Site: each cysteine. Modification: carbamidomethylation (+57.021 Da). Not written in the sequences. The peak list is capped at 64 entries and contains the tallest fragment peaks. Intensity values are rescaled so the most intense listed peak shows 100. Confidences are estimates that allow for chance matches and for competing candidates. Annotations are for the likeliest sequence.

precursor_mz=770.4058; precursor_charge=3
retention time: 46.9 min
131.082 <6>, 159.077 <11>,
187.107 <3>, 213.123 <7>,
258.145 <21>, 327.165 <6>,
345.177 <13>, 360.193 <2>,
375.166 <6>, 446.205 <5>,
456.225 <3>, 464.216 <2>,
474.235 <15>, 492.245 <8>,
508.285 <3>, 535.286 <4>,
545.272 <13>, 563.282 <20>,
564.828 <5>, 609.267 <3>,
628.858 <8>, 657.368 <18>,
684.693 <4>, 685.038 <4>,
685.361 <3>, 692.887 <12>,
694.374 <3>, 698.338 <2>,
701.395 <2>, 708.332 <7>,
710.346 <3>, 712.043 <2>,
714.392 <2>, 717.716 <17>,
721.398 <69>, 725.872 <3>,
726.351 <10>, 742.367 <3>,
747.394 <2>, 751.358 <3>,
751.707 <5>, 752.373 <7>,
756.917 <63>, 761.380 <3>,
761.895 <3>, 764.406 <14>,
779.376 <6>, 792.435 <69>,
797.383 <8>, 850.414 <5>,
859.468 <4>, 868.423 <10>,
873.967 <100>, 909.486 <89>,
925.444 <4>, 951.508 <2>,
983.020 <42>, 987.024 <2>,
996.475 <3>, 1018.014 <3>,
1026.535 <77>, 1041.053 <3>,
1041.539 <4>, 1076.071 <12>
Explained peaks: 701.395 is y6 | 859.468 is y8 | 508.285 is y9 2+ | 564.828 is y10 2+ | 628.858 is y11 2+ | 657.368 is y12 2+ | 692.887 is y13 2+ | 721.398 is y14 2+ | 756.917 is y15 2+ | 792.435 is y16 2+ | 873.967 is y17 2+ | 909.486 is y18 2+ | 983.020 is y19 2+ | 1026.535 is y20 2+ | 684.693 is y20 3+ | 1076.071 is y21 2+ | 717.716 is y21 3+ | 159.077 is b2 | 258.145 is b3 | 345.177 is b4 | 492.245 is b5 | 563.282 is b6 | 726.351 is b7 | 797.383 is b8 | 868.423 is b9 | 925.444 is b10 | 996.475 is b11 | 725.872 is b15 2+ | 1018.014 is y20-NH3 2+ | 327.165 is b4-H2O | 474.235 is b5-H2O | 545.272 is b6-H2O | 708.332 is b7-H2O | 779.376 is b8-H2O | 850.414 is b9-H2O | 131.082 is a2 | 535.286 is a6 | 764.406 is precursor-H2O 3+ | 187.107 is int. VS
Leading candidate: SAVSFAYAAGAGQLRSAVNLAER
ID confidence: 99%
Mods: none
Calculated monoisotopic mass: 2308.1924 Da
Intensity explained: 91%
Cleavages seen: 15 of 22
Stretches of unproven order: S1-A2, S16-A17, V18-R23

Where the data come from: The sample: run type: standard. Frag. method: HCD. Material: synthetic peptides.